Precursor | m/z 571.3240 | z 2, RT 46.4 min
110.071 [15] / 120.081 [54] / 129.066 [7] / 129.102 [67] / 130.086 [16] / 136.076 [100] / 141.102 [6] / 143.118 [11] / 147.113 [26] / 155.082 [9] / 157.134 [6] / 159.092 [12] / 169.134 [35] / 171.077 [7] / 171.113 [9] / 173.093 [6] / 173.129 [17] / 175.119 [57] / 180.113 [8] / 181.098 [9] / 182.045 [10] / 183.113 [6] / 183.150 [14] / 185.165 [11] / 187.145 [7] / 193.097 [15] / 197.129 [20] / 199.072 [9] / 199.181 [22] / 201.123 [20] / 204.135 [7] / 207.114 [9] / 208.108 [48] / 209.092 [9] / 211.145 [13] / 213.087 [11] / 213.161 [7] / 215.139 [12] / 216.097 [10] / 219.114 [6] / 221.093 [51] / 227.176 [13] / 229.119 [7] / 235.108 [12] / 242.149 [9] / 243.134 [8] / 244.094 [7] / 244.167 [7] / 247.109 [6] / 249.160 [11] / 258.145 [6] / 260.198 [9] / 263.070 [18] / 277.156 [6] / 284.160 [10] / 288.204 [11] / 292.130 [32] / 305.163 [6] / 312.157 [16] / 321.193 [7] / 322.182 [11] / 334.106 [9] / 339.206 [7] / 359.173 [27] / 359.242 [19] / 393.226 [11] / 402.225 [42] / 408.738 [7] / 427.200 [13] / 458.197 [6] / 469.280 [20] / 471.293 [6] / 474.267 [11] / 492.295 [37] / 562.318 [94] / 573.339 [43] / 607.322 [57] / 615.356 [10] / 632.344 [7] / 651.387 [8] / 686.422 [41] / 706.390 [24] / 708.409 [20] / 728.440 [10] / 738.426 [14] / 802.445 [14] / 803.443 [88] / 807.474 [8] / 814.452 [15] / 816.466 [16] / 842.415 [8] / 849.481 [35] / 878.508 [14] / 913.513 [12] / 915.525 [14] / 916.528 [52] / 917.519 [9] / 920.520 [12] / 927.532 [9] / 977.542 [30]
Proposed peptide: QPLPVN[Deamidated]VAFR (0.99)
Chemical formula: C53H84N14O14 | Error: +3.8 ppm | Matched intensity: 34% | Bonds covered: 7 of 9 | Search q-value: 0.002 | Precursor neutral mass: 1140.633 Da
Explained peaks:
175.12  y1 +R
393.23  y3 +AF
492.30  y4 +V
607.32  y5 +N[Deamidated]
706.39  y6 +V
803.44  y7 +P
402.23  y7^2
916.53  y8 +L
339.21  b3 +QPL
305.16  y2-NH3
208.11  b2-H2O
209.09  b2-NH3
321.19  b3-H2O
632.34  b6-H2O
802.45  b8-H2O
562.32  prec-H2O^2
312.16  int. PVN[Deamidated]
120.08  immonium F

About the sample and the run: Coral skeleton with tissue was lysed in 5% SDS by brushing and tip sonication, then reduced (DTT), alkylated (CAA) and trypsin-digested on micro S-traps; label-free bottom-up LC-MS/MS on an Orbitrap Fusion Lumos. Conditions of this sample: organism: Pseudodiploria clivosa; material: coral nubbin (tissue with skeleton). The peptides result from digestion with trypsin. The mass spectrometer was Orbitrap Fusion Lumos.